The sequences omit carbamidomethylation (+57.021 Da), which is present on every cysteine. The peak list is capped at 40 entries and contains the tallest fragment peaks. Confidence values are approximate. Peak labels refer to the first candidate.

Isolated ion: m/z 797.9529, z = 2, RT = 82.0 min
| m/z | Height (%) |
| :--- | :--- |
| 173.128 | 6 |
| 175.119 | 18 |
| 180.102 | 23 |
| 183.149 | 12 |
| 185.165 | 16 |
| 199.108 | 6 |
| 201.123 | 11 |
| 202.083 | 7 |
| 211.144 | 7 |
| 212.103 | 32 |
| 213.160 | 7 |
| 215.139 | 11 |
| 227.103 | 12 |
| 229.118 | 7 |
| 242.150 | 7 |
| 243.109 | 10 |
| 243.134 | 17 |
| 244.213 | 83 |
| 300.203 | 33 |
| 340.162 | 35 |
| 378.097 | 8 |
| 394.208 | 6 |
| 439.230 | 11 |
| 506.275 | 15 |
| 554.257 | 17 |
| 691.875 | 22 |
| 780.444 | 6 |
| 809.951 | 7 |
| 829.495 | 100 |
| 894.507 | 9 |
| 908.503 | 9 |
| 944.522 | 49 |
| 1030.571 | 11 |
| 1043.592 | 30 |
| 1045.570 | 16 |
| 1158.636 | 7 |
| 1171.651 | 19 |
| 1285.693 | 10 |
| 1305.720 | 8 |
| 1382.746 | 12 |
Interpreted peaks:
m/z 173.128: int IS-CO
m/z 175.119: y1
m/z 183.149: int LP-CO
m/z 185.165: a2
m/z 201.123: int IS
m/z 211.144: int LP
m/z 212.103: int PN
m/z 213.160: b2
m/z 243.109: int NQ
m/z 340.162: int PNQ
m/z 439.230: int PNQV
m/z 506.275: y4
m/z 554.257: int PNQVD
m/z 691.875: y12++
m/z 829.495: y7
m/z 944.522: y8
m/z 1043.592: y9
m/z 1171.651: y10
m/z 1285.693: y11
m/z 1382.746: y12
Candidate sequences:
* VLPNQVDPLISLMR, 99%
Mods: none
Elemental formula: C71H123N19O20S
Calculated monoisotopic mass: 1593.8912 Da
Precursor error: -0.0 ppm
Matched intensity: 60%
Bond coverage: 8 of 13
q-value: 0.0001

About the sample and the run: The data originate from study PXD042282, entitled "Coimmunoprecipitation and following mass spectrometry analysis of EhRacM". The sample was sourced from Entamoeba histolytica HM-1:IMSS. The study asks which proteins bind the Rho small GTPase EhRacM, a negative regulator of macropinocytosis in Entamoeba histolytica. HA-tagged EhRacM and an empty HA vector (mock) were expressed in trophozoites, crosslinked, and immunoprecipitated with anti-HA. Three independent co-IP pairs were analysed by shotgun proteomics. Recorded for this sample: strain: HM-1:IMSS; material: trophozoites; genotype: empty vector (pEhEx-HA mock); treatment: DSP crosslinking; medium: BIS medium; extract: anti-HA co-immunoprecipitation eluate. Digestion was done with trypsin. The mass spectrometer used for acquisition was Orbitrap Fusion Lumos.